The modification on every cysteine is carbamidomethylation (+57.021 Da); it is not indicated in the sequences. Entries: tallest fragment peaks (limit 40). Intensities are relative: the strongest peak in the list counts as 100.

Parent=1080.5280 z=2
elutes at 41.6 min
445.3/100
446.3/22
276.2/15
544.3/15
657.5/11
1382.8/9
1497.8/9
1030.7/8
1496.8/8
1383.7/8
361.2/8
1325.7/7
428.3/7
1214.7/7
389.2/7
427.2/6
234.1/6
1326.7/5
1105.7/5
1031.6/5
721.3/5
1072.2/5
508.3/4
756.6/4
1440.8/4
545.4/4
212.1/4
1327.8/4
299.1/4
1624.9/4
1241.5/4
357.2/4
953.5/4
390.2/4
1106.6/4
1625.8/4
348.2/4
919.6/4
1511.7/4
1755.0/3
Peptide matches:
- SMGLFQNGGYADYVLVPNSK: almost certain, 99%
Precursor mass error: +2.6 ppm
Intensity explained: 83%
Bonds covered: 14 of 19
Source protein: Alcohol dehydrogenase GroES domain protein (Nmar_0523, A9A206)
Protein positions: 121-140
Species: Nitrosopumilus maritimus
Precursor neutral mass: 2159.041 Da
Order not fixed by the main ion series: S1-G3, G9-Y10, A11-D12, S19-K20
Ion assignments: 234.1 = y2+; 276.2 = b3+; 348.2 = y3+; 361.2 = a4+; 389.2 = b4+; 427.2 = y4-H2O+; 428.3 = y4-NH3+; 445.3 = y4+; 446.3 = y4+ 13C; 508.3 = a5+; 544.3 = y5+; 545.4 = y5+ 13C; 657.5 = y6+; 756.6 = y7+; 919.6 = y8+; 1105.7 = y10+; 1106.6 = y10+ 13C; 1241.5 = b12+; 1325.7 = y12+; 1326.7 = y12+ 13C; 1382.8 = y13+; 1383.7 = y13+ 13C; 1496.8 = y14+; 1497.8 = y14+ 13C; 1624.9 = y15+; 1625.8 = y15+ 13C; 1755.0 = y16-NH3+

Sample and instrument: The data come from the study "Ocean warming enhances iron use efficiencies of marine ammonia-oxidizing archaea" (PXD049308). Taxon: Nitrosopumilus maritimus SCM1. The sample: strain: SCM1; material: whole cells; medium: trace metal clean medium with 1 mM ammonia. Proteins were digested with trypsin. Mass spectrometer used: Orbitrap Fusion. Expect fragment mass errors of up to 0.5 m/z.